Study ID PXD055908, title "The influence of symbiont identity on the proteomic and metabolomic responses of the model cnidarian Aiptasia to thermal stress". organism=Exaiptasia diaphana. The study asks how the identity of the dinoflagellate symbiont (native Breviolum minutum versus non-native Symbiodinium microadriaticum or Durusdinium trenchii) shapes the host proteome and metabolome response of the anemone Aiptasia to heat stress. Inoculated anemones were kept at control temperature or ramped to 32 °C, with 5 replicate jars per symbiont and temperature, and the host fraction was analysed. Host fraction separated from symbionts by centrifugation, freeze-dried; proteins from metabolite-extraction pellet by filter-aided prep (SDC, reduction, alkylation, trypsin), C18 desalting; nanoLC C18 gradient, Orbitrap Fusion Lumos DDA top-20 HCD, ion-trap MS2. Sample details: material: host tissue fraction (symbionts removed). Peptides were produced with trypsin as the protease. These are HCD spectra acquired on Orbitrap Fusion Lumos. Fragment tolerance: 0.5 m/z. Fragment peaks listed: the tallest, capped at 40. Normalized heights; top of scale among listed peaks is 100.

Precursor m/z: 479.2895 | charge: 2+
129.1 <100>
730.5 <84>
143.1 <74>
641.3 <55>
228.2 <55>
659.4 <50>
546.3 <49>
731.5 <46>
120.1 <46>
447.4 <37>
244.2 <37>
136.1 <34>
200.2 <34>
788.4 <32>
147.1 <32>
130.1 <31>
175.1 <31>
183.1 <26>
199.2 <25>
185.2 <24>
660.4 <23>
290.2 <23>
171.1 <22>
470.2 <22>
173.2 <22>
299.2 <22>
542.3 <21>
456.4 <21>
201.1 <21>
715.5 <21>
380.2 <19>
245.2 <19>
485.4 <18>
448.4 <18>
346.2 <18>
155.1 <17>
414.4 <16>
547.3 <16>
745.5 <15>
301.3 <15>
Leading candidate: GAVALVTGAAK, probability 99%
Modified residues: none | Elemental formula: C42H76N12O13 | Calculated monoisotopic mass: 956.5655 Da | Bond coverage: 7 of 10 | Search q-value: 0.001 | Organism: Exaiptasia diaphana | Order not shown by the fragments: G1-A2, G8-A10
Fragment ions:
| m/z | ion |
|---|---|
| 129.1 | b2 |
| 147.1 | y1 |
| 200.2 | a3 |
| 228.2 | b3 |
| 299.2 | b4 |
| 346.2 | y4 |
| 447.4 | y5 |
| 470.2 | precursor-H2O^2 |
| 546.3 | y6 |
| 547.3 | y6 M+1 |
| 659.4 | y7 |
| 660.4 | y7 M+1 |
| 730.5 | y8 |
| 731.5 | y8 M+1 |